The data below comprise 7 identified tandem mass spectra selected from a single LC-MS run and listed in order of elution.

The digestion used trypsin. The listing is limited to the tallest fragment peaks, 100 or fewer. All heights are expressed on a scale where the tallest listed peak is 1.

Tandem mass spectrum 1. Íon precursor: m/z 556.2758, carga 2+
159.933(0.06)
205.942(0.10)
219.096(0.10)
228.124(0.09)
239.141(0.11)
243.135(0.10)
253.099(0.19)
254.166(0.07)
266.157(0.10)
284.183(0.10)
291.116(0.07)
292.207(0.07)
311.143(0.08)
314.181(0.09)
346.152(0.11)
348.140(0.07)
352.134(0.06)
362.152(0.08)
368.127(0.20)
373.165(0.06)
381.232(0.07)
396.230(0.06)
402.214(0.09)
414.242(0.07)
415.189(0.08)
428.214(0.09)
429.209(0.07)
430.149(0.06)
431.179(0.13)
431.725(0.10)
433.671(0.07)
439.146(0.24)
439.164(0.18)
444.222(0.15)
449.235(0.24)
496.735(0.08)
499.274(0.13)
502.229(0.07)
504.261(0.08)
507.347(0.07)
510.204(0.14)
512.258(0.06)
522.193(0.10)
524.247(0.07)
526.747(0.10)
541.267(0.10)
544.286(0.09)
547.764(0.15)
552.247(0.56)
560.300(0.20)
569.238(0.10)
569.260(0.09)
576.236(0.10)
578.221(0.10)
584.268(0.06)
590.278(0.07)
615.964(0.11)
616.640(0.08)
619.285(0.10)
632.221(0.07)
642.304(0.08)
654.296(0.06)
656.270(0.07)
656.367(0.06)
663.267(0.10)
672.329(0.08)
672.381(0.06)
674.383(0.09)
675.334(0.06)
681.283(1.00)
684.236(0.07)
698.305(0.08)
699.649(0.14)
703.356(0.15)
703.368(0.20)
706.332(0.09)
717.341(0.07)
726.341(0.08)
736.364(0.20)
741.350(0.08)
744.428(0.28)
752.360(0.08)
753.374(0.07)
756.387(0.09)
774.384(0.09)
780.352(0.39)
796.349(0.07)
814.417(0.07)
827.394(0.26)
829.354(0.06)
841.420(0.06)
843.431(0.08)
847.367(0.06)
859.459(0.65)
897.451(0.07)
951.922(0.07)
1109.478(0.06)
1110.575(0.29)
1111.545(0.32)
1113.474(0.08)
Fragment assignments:
mz,ion
560.300,y5
744.428,y7 +AL
859.459,y8 +D
253.099,b2 +DH
368.127,b3 +D
439.164,b4 +A
552.247,b5 +L
681.283,b6 +E
780.352,b7 +V
414.242,y4-NH3
656.367,y6-NH3
663.267,b6-H2O
524.247,a5
752.360,a7
547.764,parent-NH3 2+
1111.545,parent
Peptide candidates:
1. DHDALEVANK [confident, 99%]

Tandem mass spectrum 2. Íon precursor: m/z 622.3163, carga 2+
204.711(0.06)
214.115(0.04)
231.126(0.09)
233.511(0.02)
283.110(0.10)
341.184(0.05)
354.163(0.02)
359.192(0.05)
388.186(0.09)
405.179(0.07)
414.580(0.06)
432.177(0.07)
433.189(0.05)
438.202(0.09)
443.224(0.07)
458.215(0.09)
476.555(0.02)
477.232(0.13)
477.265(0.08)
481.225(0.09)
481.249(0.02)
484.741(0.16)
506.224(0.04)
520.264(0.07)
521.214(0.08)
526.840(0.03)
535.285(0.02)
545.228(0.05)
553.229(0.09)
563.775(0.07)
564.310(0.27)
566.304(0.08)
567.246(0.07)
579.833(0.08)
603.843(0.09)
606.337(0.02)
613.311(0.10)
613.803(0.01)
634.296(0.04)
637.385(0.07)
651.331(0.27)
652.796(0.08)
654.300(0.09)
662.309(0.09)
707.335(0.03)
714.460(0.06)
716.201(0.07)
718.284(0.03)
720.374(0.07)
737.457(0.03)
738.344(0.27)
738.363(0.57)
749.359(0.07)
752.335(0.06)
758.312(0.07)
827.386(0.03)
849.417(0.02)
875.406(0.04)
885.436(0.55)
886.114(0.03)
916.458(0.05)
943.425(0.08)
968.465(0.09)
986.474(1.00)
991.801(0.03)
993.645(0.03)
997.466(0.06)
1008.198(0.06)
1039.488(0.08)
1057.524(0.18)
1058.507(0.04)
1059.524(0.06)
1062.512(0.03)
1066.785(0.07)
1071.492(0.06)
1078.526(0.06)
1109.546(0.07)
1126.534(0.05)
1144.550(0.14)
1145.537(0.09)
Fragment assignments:
mz,ion
477.265,y5
564.310,y6 +S
651.331,y7 +S
738.363,y8 +S
885.436,y9 +F
443.224,y9 2+
986.474,y10 +T
1057.524,y11 +A
1144.550,y12 +S
359.192,b4
634.296,y7-NH3
968.465,y10-H2O
484.741,y10-H2O 2+
1039.488,y11-H2O
520.264,y11-H2O 2+
1126.534,y12-H2O
563.775,y12-H2O 2+
341.184,b4-H2O
662.309,b7-H2O
749.359,b8-H2O
613.311,parent-H2O 2+
613.803,parent-NH3 2+
Peptide candidates:
1. VSATFSSSGSVSK [confident, 99%]

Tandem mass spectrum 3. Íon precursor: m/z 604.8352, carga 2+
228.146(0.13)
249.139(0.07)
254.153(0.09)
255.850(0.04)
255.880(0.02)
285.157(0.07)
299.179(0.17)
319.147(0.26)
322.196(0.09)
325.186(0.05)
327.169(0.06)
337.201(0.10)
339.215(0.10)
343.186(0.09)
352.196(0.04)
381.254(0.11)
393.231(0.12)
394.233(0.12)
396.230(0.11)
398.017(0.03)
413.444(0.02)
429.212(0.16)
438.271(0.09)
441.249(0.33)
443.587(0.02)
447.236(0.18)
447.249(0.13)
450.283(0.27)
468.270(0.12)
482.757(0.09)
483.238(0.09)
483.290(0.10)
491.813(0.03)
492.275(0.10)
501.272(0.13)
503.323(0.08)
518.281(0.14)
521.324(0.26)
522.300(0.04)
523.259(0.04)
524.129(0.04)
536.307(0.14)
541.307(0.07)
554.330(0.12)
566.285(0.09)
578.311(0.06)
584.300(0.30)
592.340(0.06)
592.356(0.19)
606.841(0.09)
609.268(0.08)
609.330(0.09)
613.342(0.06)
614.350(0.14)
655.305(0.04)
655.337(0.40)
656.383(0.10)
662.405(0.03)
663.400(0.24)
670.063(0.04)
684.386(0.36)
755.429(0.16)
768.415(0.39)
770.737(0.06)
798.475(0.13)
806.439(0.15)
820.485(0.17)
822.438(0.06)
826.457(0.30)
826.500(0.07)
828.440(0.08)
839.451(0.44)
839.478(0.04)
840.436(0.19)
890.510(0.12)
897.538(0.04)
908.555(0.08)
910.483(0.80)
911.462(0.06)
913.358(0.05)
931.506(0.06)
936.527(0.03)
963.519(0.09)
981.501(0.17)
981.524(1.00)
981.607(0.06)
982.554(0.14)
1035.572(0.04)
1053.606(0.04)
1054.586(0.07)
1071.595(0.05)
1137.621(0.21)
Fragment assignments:
mz,ion
441.249,y3 +FFK
554.330,y4 +I
981.524,y8
1137.621,y9 +R
228.146,b2 +AR
396.230,b4 +PA
655.337,b6 +MQ
768.415,b7 +I
482.757,y8-NH3 2+
523.259,b9-NH3 2+
Peptide candidates:
1. ARPAMQIFFK [probable, 95%]

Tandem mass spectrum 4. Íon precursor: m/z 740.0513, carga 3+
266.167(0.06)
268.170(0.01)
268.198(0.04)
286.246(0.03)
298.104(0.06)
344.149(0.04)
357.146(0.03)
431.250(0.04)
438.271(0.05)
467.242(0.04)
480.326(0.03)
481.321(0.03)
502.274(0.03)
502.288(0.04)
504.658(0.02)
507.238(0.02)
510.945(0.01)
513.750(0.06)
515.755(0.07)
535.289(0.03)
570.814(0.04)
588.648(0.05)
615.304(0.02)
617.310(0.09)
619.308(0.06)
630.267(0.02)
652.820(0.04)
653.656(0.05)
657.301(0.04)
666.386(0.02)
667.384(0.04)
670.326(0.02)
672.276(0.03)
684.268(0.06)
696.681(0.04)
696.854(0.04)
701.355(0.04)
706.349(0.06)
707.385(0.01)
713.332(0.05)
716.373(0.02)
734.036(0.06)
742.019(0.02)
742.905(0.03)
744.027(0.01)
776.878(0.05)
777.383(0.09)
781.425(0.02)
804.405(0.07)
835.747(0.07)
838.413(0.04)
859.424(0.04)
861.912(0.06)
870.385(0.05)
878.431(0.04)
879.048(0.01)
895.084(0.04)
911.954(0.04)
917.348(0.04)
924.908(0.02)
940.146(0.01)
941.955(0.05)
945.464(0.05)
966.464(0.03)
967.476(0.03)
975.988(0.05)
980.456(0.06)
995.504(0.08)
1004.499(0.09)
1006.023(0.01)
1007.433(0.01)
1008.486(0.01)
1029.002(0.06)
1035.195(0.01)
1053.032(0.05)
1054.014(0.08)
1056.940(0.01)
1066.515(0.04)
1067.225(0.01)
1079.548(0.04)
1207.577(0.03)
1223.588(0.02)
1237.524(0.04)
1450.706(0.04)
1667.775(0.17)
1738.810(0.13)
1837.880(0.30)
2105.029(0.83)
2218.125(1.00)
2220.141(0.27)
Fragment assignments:
mz,ion
431.250,y3 +FHK
502.274,y4 +A
617.310,y5 +D
966.464,y8 +YVS
1079.548,y9 +L
776.878,y13 2+
1667.775,y14 +D
1738.810,y15 +A
1837.880,y16 +V
975.988,y17 2+ +I
1004.499,y18 2+ +G
2105.029,y19 +P
1053.032,y19 2+
268.170,b3 +LPG
480.326,b5 +IV
666.386,b7 +AD
967.476,y17-NH3 2+
995.504,y18-H2O 2+
734.036,parent-H2O 3+
2218.125,parent
344.149,internal DDL
438.271,internal PGIVA
777.383,y13 2+ isotope
Peptide candidates:
1. LPGIVADSRDDLYVSDAFHK [confident, 98%]

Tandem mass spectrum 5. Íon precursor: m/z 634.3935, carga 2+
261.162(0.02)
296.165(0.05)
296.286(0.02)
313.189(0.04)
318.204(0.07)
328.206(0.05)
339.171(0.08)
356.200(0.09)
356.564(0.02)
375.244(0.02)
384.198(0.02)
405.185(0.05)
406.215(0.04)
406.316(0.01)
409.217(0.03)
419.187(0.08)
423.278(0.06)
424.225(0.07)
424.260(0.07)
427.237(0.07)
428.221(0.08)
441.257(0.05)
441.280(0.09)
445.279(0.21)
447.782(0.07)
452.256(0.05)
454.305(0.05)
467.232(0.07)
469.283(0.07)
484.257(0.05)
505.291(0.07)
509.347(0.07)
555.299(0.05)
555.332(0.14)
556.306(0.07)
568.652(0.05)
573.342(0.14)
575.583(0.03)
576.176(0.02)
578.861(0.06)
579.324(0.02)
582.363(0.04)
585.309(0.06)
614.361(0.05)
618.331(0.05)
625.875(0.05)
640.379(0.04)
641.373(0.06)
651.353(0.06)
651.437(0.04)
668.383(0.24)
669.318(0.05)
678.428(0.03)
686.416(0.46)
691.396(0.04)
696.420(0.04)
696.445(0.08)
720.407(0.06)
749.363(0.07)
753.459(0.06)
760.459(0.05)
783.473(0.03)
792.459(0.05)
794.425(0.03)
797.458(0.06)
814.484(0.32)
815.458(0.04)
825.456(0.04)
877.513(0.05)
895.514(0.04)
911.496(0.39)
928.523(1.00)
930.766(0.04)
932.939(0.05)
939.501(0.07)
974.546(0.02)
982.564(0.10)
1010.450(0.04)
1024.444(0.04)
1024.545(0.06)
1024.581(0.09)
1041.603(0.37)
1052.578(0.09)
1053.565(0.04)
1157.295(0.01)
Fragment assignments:
mz,ion
445.279,y4
573.342,y5 +Q
686.416,y6 +I
814.484,y7 +Q
928.523,y8 +N
1041.603,y9 +I
454.305,b4
582.363,b5 +Q
556.306,y5-NH3
797.458,y7-NH3
911.496,y8-NH3
1024.581,y9-NH3
678.428,b6-NH3
877.513,b8-NH3
625.875,parent-NH3 2+
313.189,internal IQA
484.257,internal NQIQ
Peptide candidates:
1. LLINQIQALNK [confident, 99%]

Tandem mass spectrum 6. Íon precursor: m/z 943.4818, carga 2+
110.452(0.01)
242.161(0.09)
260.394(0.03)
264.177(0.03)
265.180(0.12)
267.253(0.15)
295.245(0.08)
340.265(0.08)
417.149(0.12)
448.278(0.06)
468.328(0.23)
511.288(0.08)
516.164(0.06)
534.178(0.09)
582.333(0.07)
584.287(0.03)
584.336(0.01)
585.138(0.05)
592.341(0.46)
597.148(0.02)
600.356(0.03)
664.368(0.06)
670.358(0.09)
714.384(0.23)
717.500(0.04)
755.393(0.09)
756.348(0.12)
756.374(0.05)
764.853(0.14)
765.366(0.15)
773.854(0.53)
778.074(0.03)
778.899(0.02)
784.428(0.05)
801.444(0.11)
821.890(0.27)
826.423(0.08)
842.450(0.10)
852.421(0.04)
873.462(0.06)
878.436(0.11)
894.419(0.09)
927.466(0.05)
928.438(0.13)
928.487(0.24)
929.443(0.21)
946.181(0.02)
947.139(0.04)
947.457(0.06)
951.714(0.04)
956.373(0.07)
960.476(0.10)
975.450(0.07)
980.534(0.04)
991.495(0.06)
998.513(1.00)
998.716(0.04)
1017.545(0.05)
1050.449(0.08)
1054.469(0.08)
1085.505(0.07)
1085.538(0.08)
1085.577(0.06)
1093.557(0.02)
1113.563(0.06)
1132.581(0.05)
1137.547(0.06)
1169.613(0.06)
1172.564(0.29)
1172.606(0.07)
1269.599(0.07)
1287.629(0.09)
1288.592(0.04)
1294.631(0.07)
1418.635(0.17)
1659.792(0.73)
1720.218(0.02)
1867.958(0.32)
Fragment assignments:
mz,ion
448.278,y4
592.341,y6 +GS
755.393,y7 +Y
826.423,y8 +A
927.466,y9 +T
998.513,y10 +A
1085.538,y11 +S
1172.564,y12 +S
1287.629,y13 +D
1418.635,y14 +M
773.854,y15 2+ +Q
1659.792,y16 +L
340.265,b3 +LLL
714.384,b6 +QMD
1294.631,b12
1269.599,y13-H2O
764.853,y15-H2O 2+
821.890,y16-NH3 2+
878.436,y17-NH3 2+
582.333,b5-NH3
1113.563,b11-H2O
Peptide candidates:
1. LLLQMDSSATAYGSTLSK [confident, 99%]

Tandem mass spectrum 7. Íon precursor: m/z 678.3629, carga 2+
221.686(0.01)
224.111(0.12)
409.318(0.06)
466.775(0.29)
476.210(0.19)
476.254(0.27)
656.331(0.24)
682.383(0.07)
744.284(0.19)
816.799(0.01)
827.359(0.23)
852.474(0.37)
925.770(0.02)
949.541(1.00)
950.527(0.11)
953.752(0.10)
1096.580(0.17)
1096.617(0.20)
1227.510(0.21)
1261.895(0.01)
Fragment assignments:
mz,ion
682.383,y6
852.474,y8 +GL
949.541,y9 +P
1096.617,y10 +F
656.331,b7-H2O
Peptide candidates:
1. ASTFPGLLSTSFK [probable, 90%]